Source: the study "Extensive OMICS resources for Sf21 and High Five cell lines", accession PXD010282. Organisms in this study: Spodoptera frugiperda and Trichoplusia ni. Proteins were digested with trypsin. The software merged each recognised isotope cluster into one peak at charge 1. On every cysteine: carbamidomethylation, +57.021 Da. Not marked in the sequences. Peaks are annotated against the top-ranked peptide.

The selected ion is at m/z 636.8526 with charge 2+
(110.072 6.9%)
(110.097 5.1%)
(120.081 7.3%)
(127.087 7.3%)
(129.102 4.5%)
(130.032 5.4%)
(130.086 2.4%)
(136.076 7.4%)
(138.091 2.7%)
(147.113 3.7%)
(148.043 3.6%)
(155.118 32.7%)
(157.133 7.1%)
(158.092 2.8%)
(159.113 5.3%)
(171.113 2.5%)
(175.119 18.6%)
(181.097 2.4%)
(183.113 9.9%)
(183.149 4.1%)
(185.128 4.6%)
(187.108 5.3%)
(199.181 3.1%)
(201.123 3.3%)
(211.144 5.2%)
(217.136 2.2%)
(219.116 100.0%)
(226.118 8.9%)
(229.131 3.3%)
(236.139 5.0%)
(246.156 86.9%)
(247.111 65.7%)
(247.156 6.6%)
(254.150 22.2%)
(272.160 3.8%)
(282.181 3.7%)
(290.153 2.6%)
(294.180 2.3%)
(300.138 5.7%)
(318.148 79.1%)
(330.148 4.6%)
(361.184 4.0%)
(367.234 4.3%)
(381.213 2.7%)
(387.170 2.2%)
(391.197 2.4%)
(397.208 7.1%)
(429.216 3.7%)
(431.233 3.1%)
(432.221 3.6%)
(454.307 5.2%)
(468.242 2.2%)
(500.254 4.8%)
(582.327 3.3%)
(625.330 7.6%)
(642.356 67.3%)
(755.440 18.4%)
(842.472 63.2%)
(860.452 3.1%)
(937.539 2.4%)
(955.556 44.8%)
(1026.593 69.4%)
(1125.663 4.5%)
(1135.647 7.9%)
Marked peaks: y1 +R (175.119) | y2 +A (246.156) | y3 +D (361.184) | y4 +A (432.221) | y6 +PL (642.356) | y7 +L (755.440) | y8 +S (842.472) | y9 +L (955.556) | y10 +A (1026.593) | y11 +V (1125.663) | b2 +M(+15.99)V (247.111) | b3 +A (318.148) | b4 +L (431.233) | y1-NH3 (158.092) | y2-NH3 (229.131) | y6-NH3 (625.330) | y9-H2O (937.539) | b2-CH4SO (183.113) | b3-CH4SO (254.150) | b3-H2O (300.138) | b4-CH4SO (367.234) | b5-H2O (500.254) | a2 (219.116) | a3 (290.153) | internal-AL-CO (157.133) | internal-VA (171.113) | internal-LP-CO (183.149) | internal-AL (185.128) | internal-LS (201.123) | internal-LP (211.144) | internal-ALS (272.160) | internal-PLA (282.181) | internal-PLAD (397.208) | internal-PLADA (468.242)
Proposed sequence: M(+15.99)VALSLPLADAR
Confidence in the match: very strong
Modifications: oxidation on M1; Molecular formula: C55H97N15O17S; Calculated monoisotopic mass: 1271.6908 Da; Share of listed intensity explained: 82%; Cleavages seen: 10 of 11; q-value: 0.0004; Observed mass: 1271.691 Da; Order not fixed by the main ion series: P7-L8